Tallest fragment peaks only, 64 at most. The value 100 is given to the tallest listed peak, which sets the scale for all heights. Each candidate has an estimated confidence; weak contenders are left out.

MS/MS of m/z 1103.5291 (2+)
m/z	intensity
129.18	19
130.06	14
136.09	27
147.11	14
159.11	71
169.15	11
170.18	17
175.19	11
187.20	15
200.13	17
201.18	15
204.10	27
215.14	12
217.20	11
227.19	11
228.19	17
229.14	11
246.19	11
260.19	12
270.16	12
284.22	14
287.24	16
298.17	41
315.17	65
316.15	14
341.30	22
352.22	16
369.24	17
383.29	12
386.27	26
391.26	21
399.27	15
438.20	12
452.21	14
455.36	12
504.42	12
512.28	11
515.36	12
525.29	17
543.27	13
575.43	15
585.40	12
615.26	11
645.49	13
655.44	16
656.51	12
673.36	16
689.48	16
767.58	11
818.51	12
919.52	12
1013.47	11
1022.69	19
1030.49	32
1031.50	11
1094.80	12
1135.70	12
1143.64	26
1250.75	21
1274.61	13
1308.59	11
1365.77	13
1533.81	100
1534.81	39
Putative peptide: WQASSLPADDLCTENAIMLK, 99%
PTMs: none
Mass error: -0.4 ppm
Share of listed intensity explained: 49%
Cleavages seen: 15 of 19
Organism: Homo sapiens
Order not shown by the fragments: W1-Q2, S4-L6, P7-A8
Marked peaks:
y1-18: 129.18
y1: 147.11
y2: 260.19
a2: 287.24
b2-17: 298.17
b2: 315.17
b3-17: 369.24
b3: 386.27
y3: 391.26
b4-18: 455.36
y4: 504.42
b5-17: 543.27
y5: 575.43
a6: 645.49
b6-18: 655.44
b6: 673.36
y6: 689.48
y14(2+): 767.58
y7: 818.51
y8: 919.52
y9: 1022.69
precursor-18(2+): 1094.80
y10: 1135.70
y11: 1250.75
y12: 1365.77
y14: 1533.81
y14 M+1: 1534.81

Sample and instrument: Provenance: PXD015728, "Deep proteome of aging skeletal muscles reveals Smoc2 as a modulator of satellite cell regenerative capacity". The sample originates from Homo sapiens. Protease for the digest: trypsin. Acquisition was done on Orbitrap Fusion Lumos. Fragments were measured at unit resolution, so match them within 0.5 m/z.